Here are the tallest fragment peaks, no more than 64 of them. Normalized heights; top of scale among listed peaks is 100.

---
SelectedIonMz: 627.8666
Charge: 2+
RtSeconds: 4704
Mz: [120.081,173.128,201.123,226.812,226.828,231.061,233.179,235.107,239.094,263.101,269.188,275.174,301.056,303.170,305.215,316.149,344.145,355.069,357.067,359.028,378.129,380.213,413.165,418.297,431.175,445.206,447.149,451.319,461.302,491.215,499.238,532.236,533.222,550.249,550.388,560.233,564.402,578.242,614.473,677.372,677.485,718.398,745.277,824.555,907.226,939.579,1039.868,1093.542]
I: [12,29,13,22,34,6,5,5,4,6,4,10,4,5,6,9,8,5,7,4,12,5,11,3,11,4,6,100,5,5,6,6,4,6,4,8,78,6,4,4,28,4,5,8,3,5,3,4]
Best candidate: SLDDFLIK[TMTpro]
Assignment confidence: 99%
Competing matches: n/a
Calculated mass: 1253.7192 Da
Mass error: -0.4 ppm
Measured neutral mass: 1253.719 Da
Residues the ladder does not order: S1-L2
What each peak is:
m/z 120.081: imm F
m/z 173.128: a2
m/z 201.123: b2
m/z 231.061: int DD
m/z 235.107: int DF-CO
m/z 263.101: int DF
m/z 305.215: intact tag
m/z 316.149: b3
m/z 344.145: int LDD
m/z 378.129: int DDF
m/z 413.165: b4-H2O
m/z 431.175: b4
m/z 451.319: y1
m/z 491.215: int LDDF
m/z 550.249: a5
m/z 560.233: b5-H2O
m/z 564.402: y2
m/z 578.242: b5
m/z 677.485: y3
m/z 824.555: y4
m/z 939.579: y5

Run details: Digestion of the proteins employed trypsin. Instrument | Orbitrap Fusion Lumos.